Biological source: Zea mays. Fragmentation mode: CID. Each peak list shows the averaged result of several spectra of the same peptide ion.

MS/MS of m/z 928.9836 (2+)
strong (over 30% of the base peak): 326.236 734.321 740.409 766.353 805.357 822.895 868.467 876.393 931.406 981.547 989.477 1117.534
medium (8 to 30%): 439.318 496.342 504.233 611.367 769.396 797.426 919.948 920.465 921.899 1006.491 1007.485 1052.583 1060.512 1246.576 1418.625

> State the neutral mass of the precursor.
Evaluating 2 × (m/z − 1.00728) gives 1855.953 Da.

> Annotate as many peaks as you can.
326.236: b3, 439.318: b4, 496.342: b5, 504.233: y4, 611.367: b6, 734.321: y6, 740.409: b7, 766.353: y15²⁺, 797.426: b8, 805.357: y7, 822.895: y16²⁺, 868.467: b9, 876.393: y8, 920.465: precursor-NH3²⁺, 981.547: b10, 989.477: y9, 1052.583: b11, 1060.512: y10, 1117.534: y11, 1246.576: y12, 1418.625: y14

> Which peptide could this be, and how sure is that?
1. LVLLGDEGALAATEEEAR, 0.99

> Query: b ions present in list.
b3, b4, b5, b6, b7, b8, b9, b10 and b11.

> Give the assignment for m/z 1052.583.
m/z 1052.583 is labelled b11, which refers to the first 11 residues (LVLLGDEGALA), charge 1+.

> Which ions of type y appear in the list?
y4, y6, y7, y8, y9, y10, y11, y12, y14, y15 and y16.